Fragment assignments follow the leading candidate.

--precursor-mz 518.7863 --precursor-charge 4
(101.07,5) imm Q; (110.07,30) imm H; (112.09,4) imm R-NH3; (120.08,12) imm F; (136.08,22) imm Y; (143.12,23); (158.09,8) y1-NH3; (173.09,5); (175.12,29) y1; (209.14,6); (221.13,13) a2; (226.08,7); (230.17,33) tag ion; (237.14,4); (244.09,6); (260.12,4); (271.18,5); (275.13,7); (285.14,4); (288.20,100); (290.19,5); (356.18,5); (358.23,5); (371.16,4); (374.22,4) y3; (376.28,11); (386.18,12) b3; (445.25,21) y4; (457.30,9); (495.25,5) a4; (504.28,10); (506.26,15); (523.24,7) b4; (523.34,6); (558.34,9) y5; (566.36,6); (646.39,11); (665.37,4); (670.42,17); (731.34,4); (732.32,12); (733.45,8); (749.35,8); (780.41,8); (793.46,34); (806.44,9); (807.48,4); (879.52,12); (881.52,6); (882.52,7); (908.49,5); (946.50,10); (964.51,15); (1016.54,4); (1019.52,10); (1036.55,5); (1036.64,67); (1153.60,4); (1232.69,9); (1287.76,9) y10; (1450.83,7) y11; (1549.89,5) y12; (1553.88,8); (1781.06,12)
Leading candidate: TFHHVYSGK(+229.16)DLIAQAR
P(correct): 99%
Mods: a TMT 6/10/11-plex tag on K9 | Explained intensity: 30% | Bonds covered: 8 of 15 | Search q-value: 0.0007 | Protein's organism: Homo sapiens | Neutral mass: 2071.116 Da | Order not shown by the fragments: T1-H3, S7-L11, Q14-A15

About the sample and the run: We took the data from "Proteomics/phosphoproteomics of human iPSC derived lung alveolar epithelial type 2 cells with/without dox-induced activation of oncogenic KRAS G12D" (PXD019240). The specimen is from Homo sapiens. Experimental condition: strain: iPSC line with NKX2-1 GFP and SFTPC tdTomato reporters; material: iPSC-derived alveolar epithelial type 2 cells; genotype: doxycycline-inducible KRAS G12D in AAVS1; extract: whole proteome; tmt mix: doxycycline vs vehicle. Proteins were subjected to digestion with trypsin. Source instrument: Q Exactive HF-X. These are deconvoluted peaks, so an ion of higher charge, the precursor included, can appear at its 1+ m/z.